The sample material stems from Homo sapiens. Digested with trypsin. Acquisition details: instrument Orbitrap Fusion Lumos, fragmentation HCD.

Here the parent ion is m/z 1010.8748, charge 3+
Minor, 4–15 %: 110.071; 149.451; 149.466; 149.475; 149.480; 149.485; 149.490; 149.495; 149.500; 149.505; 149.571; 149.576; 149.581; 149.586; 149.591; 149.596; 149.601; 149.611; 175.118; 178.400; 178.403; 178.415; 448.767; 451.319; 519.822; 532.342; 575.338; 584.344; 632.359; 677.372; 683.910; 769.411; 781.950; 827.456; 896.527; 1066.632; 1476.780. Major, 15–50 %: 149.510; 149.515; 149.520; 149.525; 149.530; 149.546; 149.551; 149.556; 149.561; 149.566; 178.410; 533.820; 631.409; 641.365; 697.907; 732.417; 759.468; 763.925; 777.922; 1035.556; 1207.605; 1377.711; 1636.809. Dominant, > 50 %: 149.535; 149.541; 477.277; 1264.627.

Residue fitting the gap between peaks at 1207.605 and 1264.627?
The spacing of 57.022 matches glycine (G), whose residue mass is 57.021.

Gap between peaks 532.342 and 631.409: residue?
Peak-to-peak difference 99.067; matches valine (V), residue mass 99.068.

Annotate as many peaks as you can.
175.118 y1, 677.372 y6, 1035.556 y10, 1207.605 y12, 1264.627 y13, 1377.711 y14, 1476.780 y15, 1636.809 y16, 532.342 b2, 631.409 b3, 759.468 b4, 896.527 b5, 448.767 b5 2+, 477.277 b6 2+, 1066.632 b7, 533.820 b7 2+, 584.344 b8 2+, 641.365 b9 2+, 697.907 b10 2+, 777.922 b11 2+, 827.456 b12 2+, 575.338 b8-H2O 2+, 632.359 b9-H2O 2+, 769.411 b11-NH3 2+, 110.071 imm. H

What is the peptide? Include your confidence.
(tmtpro)-NLVQHGITNLC(cam)VIGGDGSLTGANIFR (very strong)